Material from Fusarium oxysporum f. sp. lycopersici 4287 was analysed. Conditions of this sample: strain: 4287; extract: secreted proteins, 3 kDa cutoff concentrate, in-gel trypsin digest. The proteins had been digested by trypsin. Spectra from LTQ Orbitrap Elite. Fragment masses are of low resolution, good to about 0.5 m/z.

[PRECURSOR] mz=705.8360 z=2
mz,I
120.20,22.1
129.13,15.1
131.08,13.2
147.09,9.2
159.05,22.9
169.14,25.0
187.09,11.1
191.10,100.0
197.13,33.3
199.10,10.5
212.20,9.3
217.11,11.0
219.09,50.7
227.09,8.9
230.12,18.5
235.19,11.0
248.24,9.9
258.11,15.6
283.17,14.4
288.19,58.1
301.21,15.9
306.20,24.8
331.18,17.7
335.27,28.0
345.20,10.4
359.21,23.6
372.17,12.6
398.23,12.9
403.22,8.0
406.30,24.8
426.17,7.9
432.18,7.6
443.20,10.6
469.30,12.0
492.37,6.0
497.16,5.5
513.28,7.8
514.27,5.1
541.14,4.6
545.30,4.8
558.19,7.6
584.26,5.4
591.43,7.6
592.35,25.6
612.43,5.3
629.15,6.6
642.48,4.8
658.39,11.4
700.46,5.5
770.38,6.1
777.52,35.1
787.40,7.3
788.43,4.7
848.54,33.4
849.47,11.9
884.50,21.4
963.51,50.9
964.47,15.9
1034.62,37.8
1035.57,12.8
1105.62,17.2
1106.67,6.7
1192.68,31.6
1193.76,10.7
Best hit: AFSAADAANWASTK 99%
Modified residues: none | Formula: C62H91N17O21 | Explained intensity: 62% | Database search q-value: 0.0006
Annotated peaks: immonium F at 120.20; y1-H2O at 129.13; y1 at 147.09; immonium W at 159.05; a2 at 191.10; b2 at 219.09; y2 at 248.24; b3-H2O at 288.19; b3 at 306.20; y3 at 335.27; b4-H2O at 359.21; y4 at 406.30; b6-H2O at 545.30; y5 at 592.35; y7 at 777.52; y8 at 848.54; y8 13C at 849.47; y9 at 963.51; y9 13C at 964.47; y10 at 1034.62; y10 13C at 1035.57; y11 at 1105.62; y11 13C at 1106.67; y12 at 1192.68; y12 13C at 1193.76